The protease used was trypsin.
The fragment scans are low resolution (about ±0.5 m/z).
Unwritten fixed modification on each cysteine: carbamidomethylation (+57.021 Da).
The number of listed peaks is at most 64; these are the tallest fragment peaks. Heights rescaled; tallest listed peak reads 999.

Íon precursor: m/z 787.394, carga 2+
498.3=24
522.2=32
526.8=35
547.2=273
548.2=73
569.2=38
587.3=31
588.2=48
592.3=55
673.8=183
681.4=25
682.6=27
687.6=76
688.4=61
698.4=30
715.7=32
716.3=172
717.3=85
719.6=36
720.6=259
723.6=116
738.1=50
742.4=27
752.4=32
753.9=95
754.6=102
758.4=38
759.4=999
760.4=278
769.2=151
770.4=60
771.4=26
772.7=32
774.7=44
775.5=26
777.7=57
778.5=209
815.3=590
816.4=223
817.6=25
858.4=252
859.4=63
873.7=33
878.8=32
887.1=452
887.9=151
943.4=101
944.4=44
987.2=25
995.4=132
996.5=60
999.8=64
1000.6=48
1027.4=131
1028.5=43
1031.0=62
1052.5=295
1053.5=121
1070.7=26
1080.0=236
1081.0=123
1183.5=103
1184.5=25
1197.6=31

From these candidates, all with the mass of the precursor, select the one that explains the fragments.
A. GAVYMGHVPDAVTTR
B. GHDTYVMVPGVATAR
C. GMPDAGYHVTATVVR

Answer: A, GAVYMGHVPDAVTTR.

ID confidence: very high
Ions assigned: 522.2 -> b5, 547.2 -> y5, 548.2 -> y5 M+1, 673.8 -> y12^2, 716.3 -> b7, 717.3 -> b7 M+1, 723.6 -> y13^2, 742.4 -> y7-NH3, 759.4 -> y7, 760.4 -> y7 M+1, 778.5 -> precursor-H2O^2, 815.3 -> b8, 816.4 -> b8 M+1, 858.4 -> y8, 859.4 -> y8 M+1, 995.4 -> y9, 996.5 -> y9 M+1, 1027.4 -> b10, 1028.5 -> b10 M+1, 1052.5 -> y10, 1053.5 -> y10 M+1, 1183.5 -> y11, 1184.5 -> y11 M+1, 1197.6 -> b12